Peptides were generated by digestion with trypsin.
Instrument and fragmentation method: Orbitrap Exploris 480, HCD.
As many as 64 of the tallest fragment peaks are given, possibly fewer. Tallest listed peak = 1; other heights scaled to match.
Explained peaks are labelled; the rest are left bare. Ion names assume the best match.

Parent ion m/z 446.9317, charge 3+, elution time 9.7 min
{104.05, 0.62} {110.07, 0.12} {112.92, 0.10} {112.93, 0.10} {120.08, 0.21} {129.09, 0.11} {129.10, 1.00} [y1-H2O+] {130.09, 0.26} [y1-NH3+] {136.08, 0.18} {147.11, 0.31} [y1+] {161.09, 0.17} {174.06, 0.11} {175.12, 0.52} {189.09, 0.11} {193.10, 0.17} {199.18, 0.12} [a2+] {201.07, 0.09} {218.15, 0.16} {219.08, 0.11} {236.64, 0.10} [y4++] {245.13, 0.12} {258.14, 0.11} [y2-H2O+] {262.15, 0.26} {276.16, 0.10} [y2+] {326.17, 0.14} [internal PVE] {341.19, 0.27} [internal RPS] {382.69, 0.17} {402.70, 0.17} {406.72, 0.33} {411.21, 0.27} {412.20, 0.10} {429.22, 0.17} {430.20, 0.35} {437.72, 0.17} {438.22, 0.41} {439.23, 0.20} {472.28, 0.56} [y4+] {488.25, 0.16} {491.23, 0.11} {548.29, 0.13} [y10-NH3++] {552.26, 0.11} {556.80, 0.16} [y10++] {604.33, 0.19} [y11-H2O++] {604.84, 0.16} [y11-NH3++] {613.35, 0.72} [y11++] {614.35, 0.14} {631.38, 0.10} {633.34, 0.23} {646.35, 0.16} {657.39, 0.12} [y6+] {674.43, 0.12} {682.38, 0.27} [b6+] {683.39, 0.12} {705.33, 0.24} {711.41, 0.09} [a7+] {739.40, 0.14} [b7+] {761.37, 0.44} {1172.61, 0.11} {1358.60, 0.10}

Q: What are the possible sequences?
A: ILRPSDGKPVEK
Assignment confidence: 0.99

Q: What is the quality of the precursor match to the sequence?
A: The theoretical value, m/z 446.9295, yields a relative error of +4.9 ppm.